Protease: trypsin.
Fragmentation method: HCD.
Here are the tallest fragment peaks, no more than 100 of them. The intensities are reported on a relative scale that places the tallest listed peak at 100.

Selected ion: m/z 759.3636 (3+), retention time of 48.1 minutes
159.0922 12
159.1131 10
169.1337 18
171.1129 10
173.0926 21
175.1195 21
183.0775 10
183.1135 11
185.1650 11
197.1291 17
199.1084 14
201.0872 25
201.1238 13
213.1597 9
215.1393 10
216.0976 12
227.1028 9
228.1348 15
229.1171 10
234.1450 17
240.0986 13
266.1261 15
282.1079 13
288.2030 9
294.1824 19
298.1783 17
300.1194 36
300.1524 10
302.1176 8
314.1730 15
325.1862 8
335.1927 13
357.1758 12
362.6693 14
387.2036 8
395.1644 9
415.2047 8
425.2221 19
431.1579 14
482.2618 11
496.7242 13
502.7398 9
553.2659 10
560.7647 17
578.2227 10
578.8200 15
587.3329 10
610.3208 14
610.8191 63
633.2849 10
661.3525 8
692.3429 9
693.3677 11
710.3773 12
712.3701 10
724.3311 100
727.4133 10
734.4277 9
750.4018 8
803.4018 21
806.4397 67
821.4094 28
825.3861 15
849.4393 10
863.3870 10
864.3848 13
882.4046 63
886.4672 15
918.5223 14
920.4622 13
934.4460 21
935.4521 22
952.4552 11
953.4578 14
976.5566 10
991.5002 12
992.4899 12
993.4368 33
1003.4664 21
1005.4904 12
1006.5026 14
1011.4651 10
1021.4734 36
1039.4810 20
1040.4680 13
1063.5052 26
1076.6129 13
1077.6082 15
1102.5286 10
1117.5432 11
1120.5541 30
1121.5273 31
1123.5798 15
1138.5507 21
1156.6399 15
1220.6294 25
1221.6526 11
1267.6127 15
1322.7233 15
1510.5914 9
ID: EAILEHQMSVQQGTPSDMFK (confidence 0.99)
Molecular formula: C97H154N26O33S2; Mass error: +3.4 ppm; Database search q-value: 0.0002
Annotated peaks: 724.3311 is y6, 882.4046 is y8, 1021.4734 is b9-H2O, 300.1194 is int. PSD, 993.4368 is y9-NH3, 1121.5273 is b10-NH3, 1120.5541 is b10-H2O, 821.4094 is b7, 201.0872 is b2, 935.4521 is b8-H2O+i, 1138.5507 is b10, 803.4018 is b7-H2O, 173.0926 is a2, 934.4460 is b8-H2O, 1039.4810 is b9, 425.2221 is y3, 294.1824 is y2, 560.7647 is y10-H2O(2+), 825.3861 is y7, 314.1730 is b3, 431.1579 is int. PSDM, 362.6693 is y6(2+), 953.4578 is b8+i, 282.1079 is int. PSD-H2O, 864.3848 is y8-H2O, 496.7242 is y9-H2O(2+), 952.4552 is b8, 693.3677 is b6, 183.0775 is b2-H2O, 395.1644 is int. EHQ